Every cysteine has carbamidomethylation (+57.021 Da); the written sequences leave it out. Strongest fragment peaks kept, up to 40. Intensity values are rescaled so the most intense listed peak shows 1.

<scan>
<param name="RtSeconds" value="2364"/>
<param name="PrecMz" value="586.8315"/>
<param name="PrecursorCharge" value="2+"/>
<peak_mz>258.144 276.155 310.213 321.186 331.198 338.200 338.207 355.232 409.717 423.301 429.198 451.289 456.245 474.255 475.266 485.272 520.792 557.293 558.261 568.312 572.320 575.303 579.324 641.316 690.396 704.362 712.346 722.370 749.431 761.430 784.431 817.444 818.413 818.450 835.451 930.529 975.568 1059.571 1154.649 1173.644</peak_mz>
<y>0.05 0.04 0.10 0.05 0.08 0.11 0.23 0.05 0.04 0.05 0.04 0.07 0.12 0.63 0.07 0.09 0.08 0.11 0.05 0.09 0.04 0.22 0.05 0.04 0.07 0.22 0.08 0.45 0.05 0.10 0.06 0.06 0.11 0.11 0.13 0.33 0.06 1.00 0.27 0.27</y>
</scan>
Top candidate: LQ[-17.0265]LLFTPTEK - 0.75; alternatively another sequence or form - 0.25
Neutral mass: 1171.648 Da
What each peak is: 1059.571 -> y9 | 474.255 -> y4 | 722.370 -> y6 | 930.529 -> y8-H2O | 338.207 -> b3 | 575.303 -> y5 | 704.362 -> y6-H2O | 835.451 -> y7 | 456.245 -> y4-H2O | 557.293 -> y5-H2O | 310.213 -> a3 | 485.272 -> Q[-17.0265]LLF internal | 451.289 -> b4 | 817.444 -> y7-H2O | 258.144 -> y2-H2O | 429.198 -> TPTE internal | 276.155 -> y2 | 409.717 -> y7-NH3++

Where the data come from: The sample was obtained from Caulobacter vibrioides NA1000. Digestion enzyme: trypsin. Instrument for these spectra: timsTOF Pro.